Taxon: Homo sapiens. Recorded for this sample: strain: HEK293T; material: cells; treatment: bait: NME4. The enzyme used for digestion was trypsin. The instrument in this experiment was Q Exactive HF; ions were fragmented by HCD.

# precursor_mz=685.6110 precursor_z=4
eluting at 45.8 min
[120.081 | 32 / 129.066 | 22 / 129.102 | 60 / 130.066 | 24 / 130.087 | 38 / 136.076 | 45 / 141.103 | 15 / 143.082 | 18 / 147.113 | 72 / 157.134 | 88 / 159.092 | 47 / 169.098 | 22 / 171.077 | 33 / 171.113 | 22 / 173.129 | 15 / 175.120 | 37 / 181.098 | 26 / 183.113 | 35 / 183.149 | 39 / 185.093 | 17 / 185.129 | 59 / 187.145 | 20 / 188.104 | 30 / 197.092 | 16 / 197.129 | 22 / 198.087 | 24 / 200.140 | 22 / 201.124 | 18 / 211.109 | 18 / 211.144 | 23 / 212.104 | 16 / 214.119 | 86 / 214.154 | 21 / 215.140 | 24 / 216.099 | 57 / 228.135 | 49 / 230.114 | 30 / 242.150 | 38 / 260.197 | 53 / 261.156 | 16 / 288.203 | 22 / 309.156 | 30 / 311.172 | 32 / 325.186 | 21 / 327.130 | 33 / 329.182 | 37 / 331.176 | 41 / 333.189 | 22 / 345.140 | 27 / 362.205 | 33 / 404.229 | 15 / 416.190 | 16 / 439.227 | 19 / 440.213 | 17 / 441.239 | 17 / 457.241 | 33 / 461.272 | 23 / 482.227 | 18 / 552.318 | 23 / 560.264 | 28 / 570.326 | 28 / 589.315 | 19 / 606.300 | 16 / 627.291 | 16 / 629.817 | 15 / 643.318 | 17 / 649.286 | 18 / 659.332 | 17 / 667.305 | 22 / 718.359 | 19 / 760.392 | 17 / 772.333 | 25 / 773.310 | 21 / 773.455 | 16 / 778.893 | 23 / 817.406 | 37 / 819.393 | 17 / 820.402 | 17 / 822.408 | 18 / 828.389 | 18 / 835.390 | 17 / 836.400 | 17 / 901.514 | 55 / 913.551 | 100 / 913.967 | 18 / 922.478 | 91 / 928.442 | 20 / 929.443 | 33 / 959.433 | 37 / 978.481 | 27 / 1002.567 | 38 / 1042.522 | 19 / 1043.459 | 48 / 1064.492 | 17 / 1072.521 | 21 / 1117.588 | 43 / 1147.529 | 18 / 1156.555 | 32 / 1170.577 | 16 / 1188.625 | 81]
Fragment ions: 147.113: y1, 260.197: y2, 760.392: y12(2+), 817.406: y13(2+), 922.478: y15(2+), 216.099: b2, 329.182: b3, 457.241: b4, 570.326: b5, 129.102: y1-H2O, 130.087: y1-NH3, 913.967: y15-NH3(2+), 198.087: b2-H2O, 311.172: b3-H2O, 439.227: b4-H2O, 440.213: b4-NH3, 552.318: b5-H2O, 188.104: a2, 325.186: int(PLN), 159.092: W immonium
Candidates, best first:
1) NTIQLPTQPLNSEEWDKLKEDLK: probable
PTMs: none
Formula: C121H195N31O41
Monoisotopic mass: 2738.4127 Da
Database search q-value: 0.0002
Neutral mass: 2738.415 Da
Residues the ladder does not order: N1-T2, P6-Q8, P9-L10, S12-D21